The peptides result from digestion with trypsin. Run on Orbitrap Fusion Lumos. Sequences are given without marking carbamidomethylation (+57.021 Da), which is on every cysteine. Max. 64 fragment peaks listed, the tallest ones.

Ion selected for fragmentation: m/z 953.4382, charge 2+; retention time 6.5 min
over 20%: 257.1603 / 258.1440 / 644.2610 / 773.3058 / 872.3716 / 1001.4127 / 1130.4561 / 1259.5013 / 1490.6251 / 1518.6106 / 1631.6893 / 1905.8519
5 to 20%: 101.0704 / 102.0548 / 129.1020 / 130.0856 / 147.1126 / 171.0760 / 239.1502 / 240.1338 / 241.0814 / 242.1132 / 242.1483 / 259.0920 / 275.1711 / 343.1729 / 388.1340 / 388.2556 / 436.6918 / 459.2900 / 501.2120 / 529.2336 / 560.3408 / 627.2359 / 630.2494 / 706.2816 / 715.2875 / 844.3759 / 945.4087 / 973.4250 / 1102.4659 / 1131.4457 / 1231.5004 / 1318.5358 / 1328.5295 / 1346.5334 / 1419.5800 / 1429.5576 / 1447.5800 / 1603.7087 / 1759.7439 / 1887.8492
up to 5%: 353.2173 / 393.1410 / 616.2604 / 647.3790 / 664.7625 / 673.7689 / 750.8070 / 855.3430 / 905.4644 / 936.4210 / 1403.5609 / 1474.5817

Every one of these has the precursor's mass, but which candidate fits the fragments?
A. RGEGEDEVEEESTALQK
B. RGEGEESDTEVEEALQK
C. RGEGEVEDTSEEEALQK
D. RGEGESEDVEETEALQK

A, peptide RGEGEDEVEEESTALQK. For the b and y ions, the match counts are 24 for A, 11 for B, 14 for C and 12 for D.

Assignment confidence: near certain, 99%
Labelled peaks: y1 147.11, y2 275.17, y3 388.26, y4 459.29, y5 560.34, y6 647.38, y8 905.46, b3 343.17, b5 529.23, b6 644.26, b7 773.31, b8 872.37, b8^2 436.69, b9 1001.41, b9^2 501.21, b10 1130.46, b11 1259.50, b11^2 630.25, b12 1346.53, b12^2 673.77, b13 1447.58, b14 1518.61, b15 1631.69, b16 1759.74, y1-18 129.10, y1-17 130.09, y2-18 257.16, y2-17 258.14, b6-17 627.24, b8-17 855.34, b12-18 1328.53, b12-18^2 664.76, b13-18 1429.56, b13-18^2 715.29, b14-18^2 750.81, a8 844.38, a9 973.43, a10 1102.47, a11 1231.50, a12 1318.54, a13 1419.58, a14 1490.63, a15 1603.71, internal EE-18 241.08, internal LQ 242.15, internal EE 259.09, internal EEE 388.13, imm Q 101.07, imm E 102.05